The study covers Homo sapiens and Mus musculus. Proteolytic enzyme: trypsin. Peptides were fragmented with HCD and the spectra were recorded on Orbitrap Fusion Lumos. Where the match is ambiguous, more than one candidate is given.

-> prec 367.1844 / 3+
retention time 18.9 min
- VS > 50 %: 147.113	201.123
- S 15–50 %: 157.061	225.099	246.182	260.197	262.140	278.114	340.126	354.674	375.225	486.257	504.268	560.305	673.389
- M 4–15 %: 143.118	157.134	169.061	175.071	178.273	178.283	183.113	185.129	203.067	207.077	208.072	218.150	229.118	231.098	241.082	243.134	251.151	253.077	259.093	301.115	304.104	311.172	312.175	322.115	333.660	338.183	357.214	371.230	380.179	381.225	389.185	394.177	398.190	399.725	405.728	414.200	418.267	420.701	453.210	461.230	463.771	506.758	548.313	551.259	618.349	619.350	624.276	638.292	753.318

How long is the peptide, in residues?
The peptide has 10 residues.

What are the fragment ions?
y1 +K: 147.113
y2 +L: 260.197
y5 +GNE: 560.305
y6 +L: 673.389
y7^2 +H: 405.728
y9^2 +DS: 506.758
b2 +SD: 203.067
y3-18: 371.230
y4-17: 486.257
a2: 175.071
int GNE: 301.115
int DSH-18: 322.115
int SHL: 338.183
int DSH: 340.126
int LGNE: 414.200
int DSHL: 453.210

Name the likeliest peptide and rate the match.
SDSHLGNELK
Probability correct: 99%

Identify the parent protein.
Centrosomal P4.1-associated protein (CPAP, Q9HC77, Homo sapiens), residues 879 to 888.

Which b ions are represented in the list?
b2.